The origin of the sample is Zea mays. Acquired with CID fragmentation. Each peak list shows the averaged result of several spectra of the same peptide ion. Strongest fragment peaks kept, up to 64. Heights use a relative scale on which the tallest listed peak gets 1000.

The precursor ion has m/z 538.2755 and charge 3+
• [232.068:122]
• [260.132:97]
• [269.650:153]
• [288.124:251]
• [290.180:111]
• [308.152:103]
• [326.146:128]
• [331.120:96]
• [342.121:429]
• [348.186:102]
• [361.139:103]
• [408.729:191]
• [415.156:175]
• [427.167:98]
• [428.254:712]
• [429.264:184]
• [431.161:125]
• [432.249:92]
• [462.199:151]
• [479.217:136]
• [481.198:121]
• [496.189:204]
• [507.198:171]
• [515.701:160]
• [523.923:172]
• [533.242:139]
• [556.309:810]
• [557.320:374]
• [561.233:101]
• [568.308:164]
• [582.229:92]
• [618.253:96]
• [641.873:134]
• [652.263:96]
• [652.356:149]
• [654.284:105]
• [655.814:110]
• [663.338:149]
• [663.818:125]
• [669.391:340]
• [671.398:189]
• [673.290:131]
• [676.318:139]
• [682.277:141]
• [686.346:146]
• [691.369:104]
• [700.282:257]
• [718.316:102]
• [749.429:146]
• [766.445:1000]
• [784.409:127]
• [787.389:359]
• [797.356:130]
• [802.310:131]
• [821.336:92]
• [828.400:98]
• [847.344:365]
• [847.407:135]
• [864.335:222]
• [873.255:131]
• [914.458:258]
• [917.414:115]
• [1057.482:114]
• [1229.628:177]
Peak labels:
m/z 428.254: y4
m/z 556.309: y5
m/z 669.391: y6
m/z 766.445: y7
m/z 663.338: y12^2+
m/z 288.124: b2
m/z 700.282: b6
m/z 847.344: b7
m/z 1057.482: b9
m/z 652.356: y6-17
m/z 749.429: y7-17
m/z 682.277: b6-18
m/z 260.132: a2
m/z 342.121: internal PED
m/z 429.264: y4 M+1
m/z 557.320: y5 M+1
Top hit: TWPEDAFPLQPVGR, probability 0.90
Calculated monoisotopic mass: 1611.8045 Da
Cleavages seen: 6 of 13